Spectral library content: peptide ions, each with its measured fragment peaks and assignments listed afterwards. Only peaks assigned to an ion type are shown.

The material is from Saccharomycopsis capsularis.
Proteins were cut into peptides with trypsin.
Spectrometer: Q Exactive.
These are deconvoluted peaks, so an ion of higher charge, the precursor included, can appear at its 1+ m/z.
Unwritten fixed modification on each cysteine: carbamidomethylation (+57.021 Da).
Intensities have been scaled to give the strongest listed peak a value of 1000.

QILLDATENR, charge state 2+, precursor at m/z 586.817
101.071 75 <a1>
112.087 34 <Imm-R-17>
158.092 48 <y1-17>
175.118 183 <y1>
199.179 166 <internal-IL-28>
201.123 81 <internal-LD-28>
214.154 827 <a2>
224.138 358 <b2-18>
225.123 56 <b2-17>
227.175 68 <internal-IL>
229.118 51 <internal-LD>
242.149 319 <b2>
272.133 83 <y2-17>
289.160 315 <y2>
337.221 194 <b3-18>
338.204 175 <b3-17>
342.201 88 <internal-LLD>
355.233 111 <b3>
418.203 51 <y3>
450.303 32 <b4-18>
502.223 25 <y4-17>
519.251 184 <y4>
565.330 66 <b5-18>
573.258 43 <y5-17>
590.286 853 <y5>
687.305 45 <y6-18>
688.287 26 <y6-17>
705.312 969 <y6>
800.381 60 <y7-18>
818.394 592 <y7>
914.446 46 <y8-17>
931.478 1000 <y8>
Match confidence: 99%

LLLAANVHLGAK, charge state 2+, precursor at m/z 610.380
110.071 227 <Imm-H>
129.102 312 <y1-18>
130.086 128 <y1-17>
147.112 255 <y1>
199.180 1000 <a2>
200.139 79 <y2-18>
201.123 103 <y2-17>
227.175 782 <b2>
275.171 90 <y3>
340.258 95 <b3>
388.255 138 <y4>
497.292 76 <y10^2>
497.793 84 <y10^2 M+1>
525.313 241 <y5>
738.419 154 <y7>
809.464 208 <y8>
880.490 556 <y9>
993.573 347 <y10>
Match confidence: 99%

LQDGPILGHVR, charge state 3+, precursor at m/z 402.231
101.071 62 <Imm-Q>
110.071 212 <Imm-H>
127.087 94 <internal-GP-28>
155.081 164 <internal-GP>
175.118 369 <y1>
183.148 291 <internal-PI-28>
195.087 129 <internal-GH>
206.126 67 <y3^2>
211.144 91 <internal-PI>
225.122 67 <b2-17>
242.150 57 <b2>
244.092 59 <internal-QD>
268.164 51 <internal-GPI>
270.107 107 <internal-DGP>
274.185 106 <y2>
294.155 43 <internal-GHV>
301.115 30 <internal-QDG>
308.171 66 <internal-LGH>
411.244 76 <y3>
414.194 50 <b4>
424.757 30 <y8^2>
451.238 54 <y4-17>
468.266 936 <y4>
564.325 48 <y5-17>
581.349 1000 <y5>
694.432 153 <y6>
791.485 130 <y7>
848.501 137 <y8>
1073.575 109 <y10-18>
Match confidence: 99%